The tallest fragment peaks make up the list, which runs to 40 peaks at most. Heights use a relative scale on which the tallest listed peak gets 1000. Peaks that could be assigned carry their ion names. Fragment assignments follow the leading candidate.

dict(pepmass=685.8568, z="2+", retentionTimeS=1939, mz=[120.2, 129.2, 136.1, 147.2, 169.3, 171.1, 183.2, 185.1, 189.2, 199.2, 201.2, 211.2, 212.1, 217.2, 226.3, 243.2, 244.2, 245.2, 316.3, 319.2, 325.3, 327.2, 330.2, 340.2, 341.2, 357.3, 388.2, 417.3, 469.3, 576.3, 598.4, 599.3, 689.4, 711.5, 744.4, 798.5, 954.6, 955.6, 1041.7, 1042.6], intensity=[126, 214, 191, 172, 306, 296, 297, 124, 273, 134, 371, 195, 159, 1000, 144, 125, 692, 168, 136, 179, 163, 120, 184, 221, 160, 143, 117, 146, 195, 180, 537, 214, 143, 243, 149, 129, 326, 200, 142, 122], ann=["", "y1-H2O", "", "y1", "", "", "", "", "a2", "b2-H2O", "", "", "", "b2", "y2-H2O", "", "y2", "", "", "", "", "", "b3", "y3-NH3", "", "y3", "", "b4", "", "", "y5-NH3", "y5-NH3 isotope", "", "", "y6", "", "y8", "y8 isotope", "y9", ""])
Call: TDISPLEEEIPK, probability 99%
Mods: none
Error: +1.0 ppm
Intensity explained: 54%
Cleavages seen: 7 of 11
From protein: Succinyl-CoA:3-ketoacid-coenzyme A transferase (409157, A0A7M7TEV9)
Protein positions: 40-51
Measured neutral mass: 1369.699 Da

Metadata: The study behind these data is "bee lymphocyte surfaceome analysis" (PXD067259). The sample was sourced from Apis mellifera. Hemolymph hemocytes pelleted, washed with EDTA-DPBS or EDTA-ABC, cell-surface shaving with trypsin 1 h at 37°C, supernatant further digested 16 h, Omix tip cleanup; nano LC (uPAC column) on Orbitrap Exploris 240, 60 min DDA shotgun. The sample: material: hemocytes; extract: cell-surface tryptic shaving peptides. Proteolysis was carried out with trypsin. Spectra were recorded on Orbitrap Exploris 240 using HCD fragmentation. Fragment tolerance: 0.5 m/z.